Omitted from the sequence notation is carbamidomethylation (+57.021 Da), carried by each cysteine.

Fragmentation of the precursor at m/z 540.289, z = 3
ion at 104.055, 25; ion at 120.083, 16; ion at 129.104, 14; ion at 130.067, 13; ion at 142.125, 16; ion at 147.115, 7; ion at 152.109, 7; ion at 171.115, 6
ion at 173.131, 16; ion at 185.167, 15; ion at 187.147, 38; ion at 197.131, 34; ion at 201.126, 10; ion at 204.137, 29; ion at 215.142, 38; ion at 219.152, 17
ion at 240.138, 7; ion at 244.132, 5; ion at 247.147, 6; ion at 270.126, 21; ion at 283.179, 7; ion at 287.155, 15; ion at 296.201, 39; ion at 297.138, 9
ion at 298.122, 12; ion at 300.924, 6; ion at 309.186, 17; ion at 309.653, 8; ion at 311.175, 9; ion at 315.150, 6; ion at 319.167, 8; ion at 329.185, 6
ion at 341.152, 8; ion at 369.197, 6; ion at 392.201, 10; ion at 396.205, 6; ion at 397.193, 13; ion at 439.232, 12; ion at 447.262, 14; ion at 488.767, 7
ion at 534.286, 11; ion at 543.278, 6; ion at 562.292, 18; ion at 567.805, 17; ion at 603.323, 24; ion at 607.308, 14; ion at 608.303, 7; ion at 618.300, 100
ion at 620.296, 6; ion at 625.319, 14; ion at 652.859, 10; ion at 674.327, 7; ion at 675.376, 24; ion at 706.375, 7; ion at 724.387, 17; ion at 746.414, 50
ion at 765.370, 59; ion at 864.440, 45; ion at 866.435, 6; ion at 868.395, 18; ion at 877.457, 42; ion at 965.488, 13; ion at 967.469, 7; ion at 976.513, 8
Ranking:
* QWVAGTVMALDKDGK [0.99]
PTMs: none | Elemental formula: C71H115N19O22S | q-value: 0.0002 | From protein: Nudix hydrolase domain-containing protein (CKN69_05270, A0A4R9CIV7)
Marked peaks:
ion	m/z
imm M	104.055
y1-H2O	129.104
y1	147.115
y2	204.137
a2	287.155
b2-H2O	297.138
b2-NH3	298.122
b2	315.150
y3	319.167
y6-H2O++	329.185
b3-H2O	396.205
b3-NH3	397.193
y8++	439.232
y4	447.262
y9++	488.767
p-H2O+++	534.286
y5	562.292
y11++	567.805
y12++	603.323
b6-H2O	625.319
y13++	652.859
y6	675.376
b7-H2O	724.387
y7	746.414
y8	877.457
Further peaks fit a co-eluting peptide: LTVFPENMK/2 at m/z 539.79, with b2 215.142, y3 392.201, y5 618.300, y6 765.370, y7 864.440, y8 965.488

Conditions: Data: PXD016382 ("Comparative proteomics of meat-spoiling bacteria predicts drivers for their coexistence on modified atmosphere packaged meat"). Recorded for this sample: material: bacterial cells; medium: meat simulation medium; time: exponential growth phase. Digestion was done with trypsin. Tandem mass spectra were obtained on Q Exactive HF-X by means of HCD fragmentation.